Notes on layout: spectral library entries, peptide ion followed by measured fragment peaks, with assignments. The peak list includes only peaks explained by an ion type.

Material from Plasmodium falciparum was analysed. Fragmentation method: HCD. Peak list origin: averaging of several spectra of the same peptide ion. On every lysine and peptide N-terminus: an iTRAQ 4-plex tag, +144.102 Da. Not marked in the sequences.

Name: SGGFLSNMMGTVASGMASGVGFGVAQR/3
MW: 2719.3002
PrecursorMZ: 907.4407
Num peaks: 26
145.109 134 cleaved tag
175.119 366 y1
374.215 298 y3
473.283 129 y4
493.254 313 b4
530.304 380 y5
675.359 131 b6-H2O
677.373 255 y6
693.370 156 b6
734.396 999 y7
789.401 113 b7-H2O
807.413 702 b7
833.465 253 y8
890.486 634 y9
910.461 115 a8
938.455 763 b8
977.518 796 y10
1048.553 510 y11
1069.494 297 b9
1126.519 169 b10
1179.598 172 y12
1209.556 406 b11-H2O
1227.564 177 b11
1236.617 272 y13
1323.647 236 y14
1394.685 226 y15
ID confidence: almost certain, 99%

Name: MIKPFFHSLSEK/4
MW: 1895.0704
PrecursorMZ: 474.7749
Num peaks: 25
110.072 46 immonium H
145.108 119 cleaved tag
276.150 46 b1
291.215 469 y1
331.219 95 b3²⁺
402.247 176 y2-H2O
413.731 35 y6-H2O²⁺
420.260 141 y2
426.242 82 b8³⁺
453.280 376 b5²⁺
470.273 194 precursor-H2O⁴⁺
470.524 133 precursor-NH3⁴⁺
489.280 52 y3-H2O
507.290 999 y3
517.329 112 internal KPF
526.815 498 b6²⁺
595.344 46 b7²⁺
602.364 35 y4-H2O
620.375 263 y4
629.855 49 b8-H2O²⁺
638.861 31 b8²⁺
661.433 116 b3
689.396 54 y5-H2O
707.407 214 y5
905.555 48 b5
ID confidence: almost certain, 99%

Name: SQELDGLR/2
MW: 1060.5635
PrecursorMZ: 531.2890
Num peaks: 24
143.118 42 internal GL-CO
145.108 124 cleaved tag
158.093 105 y1-NH3
171.113 27 internal GL
175.119 400 y1
204.147 55 a1
232.141 126 b1
271.177 33 y2-NH3
286.140 41 internal LDG
328.198 53 y3-NH3
345.225 999 y3
360.200 65 b2
443.225 42 y4-NH3
460.252 59 y4
489.243 203 b3
522.283 90 precursor-H2O²⁺
573.336 158 y5
602.328 81 b4
702.380 141 y6
717.354 262 b5
774.377 166 b6
812.430 35 y7-H2O
813.414 68 y7-NH3
830.438 201 y7
ID confidence: almost certain, 99%